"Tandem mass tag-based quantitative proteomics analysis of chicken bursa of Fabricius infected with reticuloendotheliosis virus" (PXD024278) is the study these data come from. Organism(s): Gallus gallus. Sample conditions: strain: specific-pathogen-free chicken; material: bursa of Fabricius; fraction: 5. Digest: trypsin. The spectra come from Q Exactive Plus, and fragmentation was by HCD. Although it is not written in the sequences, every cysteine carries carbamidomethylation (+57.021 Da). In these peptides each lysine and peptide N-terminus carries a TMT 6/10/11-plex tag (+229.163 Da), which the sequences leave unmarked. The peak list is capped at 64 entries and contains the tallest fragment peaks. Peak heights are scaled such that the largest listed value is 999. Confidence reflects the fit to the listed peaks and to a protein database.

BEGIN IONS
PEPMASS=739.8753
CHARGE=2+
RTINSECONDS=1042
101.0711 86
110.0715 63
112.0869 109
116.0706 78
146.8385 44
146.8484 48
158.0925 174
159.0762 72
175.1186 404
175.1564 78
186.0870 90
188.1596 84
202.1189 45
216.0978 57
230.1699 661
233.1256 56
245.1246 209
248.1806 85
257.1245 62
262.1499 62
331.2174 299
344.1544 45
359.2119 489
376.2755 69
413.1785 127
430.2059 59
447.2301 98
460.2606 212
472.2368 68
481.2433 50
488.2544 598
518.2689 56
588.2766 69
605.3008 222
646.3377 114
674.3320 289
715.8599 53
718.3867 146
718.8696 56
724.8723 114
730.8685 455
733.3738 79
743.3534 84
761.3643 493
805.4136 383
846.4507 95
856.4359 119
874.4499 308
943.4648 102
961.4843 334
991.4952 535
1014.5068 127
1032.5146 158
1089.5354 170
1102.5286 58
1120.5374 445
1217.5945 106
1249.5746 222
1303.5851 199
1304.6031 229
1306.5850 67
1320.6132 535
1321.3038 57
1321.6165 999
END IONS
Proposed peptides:
  EEWSISAGQSR, probability 0.99
Mods: only the fixed ones
Bond coverage: 10 of 10
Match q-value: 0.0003
Protein match: ATPase family AAA domain containing 2B (ATAD2B, A0A1D5PXZ4)
Position in protein: 94-104
Species: Gallus gallus
Neutral mass: 1477.736 Da
Peak annotations: whole tag 230.1699, b2 488.2544, y9 991.4952, b4 761.3643, b1 359.2119, precursor-H2O++ 730.8685, y10 1120.5374, y1 175.1186, y8 805.4136, b6 961.4843, b5 874.4499, a1 331.2174, b3 674.3320, y6 605.3008, a2 460.2606, y2-NH3 245.1246, y1-NH3 158.0925, b8 1089.5354, b7 1032.5146, y7 718.3867, b7-H2O 1014.5068, b5-H2O 856.4359, a3 646.3377, R-NH3 immonium 112.0869, b9 1217.5945, b6-H2O 943.4648, y4 447.2301, a5 846.4507, internal GQ 186.0870, Q immonium 101.0711, b4-H2O 743.3534, a4 733.3738, internal SA 159.0762, y6-NH3 588.2766, y2 262.1499, internal AGQ 257.1245, y4-NH3 430.2059, y10-H2O 1102.5286, internal QS 216.0978, y5 518.2689, internal SAGQ 344.1544